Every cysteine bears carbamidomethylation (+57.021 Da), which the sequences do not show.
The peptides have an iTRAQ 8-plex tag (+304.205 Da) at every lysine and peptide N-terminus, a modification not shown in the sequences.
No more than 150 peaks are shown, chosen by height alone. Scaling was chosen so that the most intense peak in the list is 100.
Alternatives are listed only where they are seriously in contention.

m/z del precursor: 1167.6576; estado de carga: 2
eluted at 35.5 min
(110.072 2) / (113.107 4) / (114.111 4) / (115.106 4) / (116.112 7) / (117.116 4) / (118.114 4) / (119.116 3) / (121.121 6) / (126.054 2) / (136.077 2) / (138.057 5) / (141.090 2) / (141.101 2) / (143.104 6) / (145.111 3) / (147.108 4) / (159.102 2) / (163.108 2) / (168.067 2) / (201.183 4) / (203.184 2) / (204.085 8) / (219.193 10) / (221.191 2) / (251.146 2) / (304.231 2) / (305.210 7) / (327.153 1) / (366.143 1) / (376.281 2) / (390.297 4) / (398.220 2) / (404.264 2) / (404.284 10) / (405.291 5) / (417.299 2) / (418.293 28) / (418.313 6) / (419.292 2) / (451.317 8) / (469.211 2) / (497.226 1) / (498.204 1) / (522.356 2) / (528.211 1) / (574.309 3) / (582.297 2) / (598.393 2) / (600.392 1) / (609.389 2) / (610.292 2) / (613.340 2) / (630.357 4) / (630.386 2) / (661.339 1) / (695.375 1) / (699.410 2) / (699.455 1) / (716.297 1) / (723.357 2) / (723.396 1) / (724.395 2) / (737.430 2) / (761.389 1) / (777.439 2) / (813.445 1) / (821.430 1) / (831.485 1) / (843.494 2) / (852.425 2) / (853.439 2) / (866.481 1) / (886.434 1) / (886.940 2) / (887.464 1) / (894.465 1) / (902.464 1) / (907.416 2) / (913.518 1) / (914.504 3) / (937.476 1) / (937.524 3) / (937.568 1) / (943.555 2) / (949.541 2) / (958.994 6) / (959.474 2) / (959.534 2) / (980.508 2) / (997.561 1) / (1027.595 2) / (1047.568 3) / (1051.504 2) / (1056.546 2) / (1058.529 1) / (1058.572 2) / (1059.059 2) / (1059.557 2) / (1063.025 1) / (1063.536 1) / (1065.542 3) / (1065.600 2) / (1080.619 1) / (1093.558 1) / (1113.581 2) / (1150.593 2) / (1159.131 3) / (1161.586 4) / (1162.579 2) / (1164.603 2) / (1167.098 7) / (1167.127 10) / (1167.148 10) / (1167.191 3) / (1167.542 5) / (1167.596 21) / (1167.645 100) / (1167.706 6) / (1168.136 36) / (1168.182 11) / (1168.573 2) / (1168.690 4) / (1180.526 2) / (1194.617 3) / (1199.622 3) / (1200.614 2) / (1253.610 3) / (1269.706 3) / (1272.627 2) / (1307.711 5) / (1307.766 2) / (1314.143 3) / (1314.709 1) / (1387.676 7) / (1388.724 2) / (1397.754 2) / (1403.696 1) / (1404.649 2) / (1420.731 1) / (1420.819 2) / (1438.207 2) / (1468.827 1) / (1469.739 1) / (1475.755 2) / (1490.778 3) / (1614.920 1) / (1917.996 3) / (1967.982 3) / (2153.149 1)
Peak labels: 451.317 -> y1, 522.356 -> y2, 609.389 -> y3, 737.430 -> y4, 866.481 -> y5, 937.524 -> y6, 1065.600 -> y7, 1194.617 -> y8, 1307.711 -> y9, 1420.819 -> y10, 958.994 -> y14^2, 418.293 -> b1, 630.386 -> b3, 777.439 -> b4, 914.504 -> b5, 1027.595 -> b6, 1269.706 -> b8, 1397.754 -> b9, 1468.827 -> b10, 1047.568 -> y7-H2O, 390.297 -> a1, 1159.131 -> p-NH3^2, 1167.645 -> p^2, 398.220 -> internal FHL, 110.072 -> imm. H, 305.210 -> tag ion, 113.107 -> tag reporter, 114.111 -> tag reporter, 115.106 -> tag reporter, 116.112 -> tag reporter, 117.116 -> tag reporter, 118.114 -> tag reporter, 119.116 -> tag reporter, 121.121 -> tag reporter
ID: IPDFHLLEQAEQSAK
ID confidence: 99%
Chemical formula: C91[13C]14H168N26[15N]2O31 | Calculated monoisotopic mass: 2333.2841 Da | Precursor error: +7.1 ppm | Backbone bonds with an ion: 13 of 14 | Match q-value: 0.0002 | Observed mass: 2333.301 Da | Order not fixed by the main ion series: P2-D3

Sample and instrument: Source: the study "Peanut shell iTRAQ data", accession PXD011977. The sample analysed here came from Arachis hypogaea. The digestion used trypsin. Spectra were acquired on TripleTOF 5600.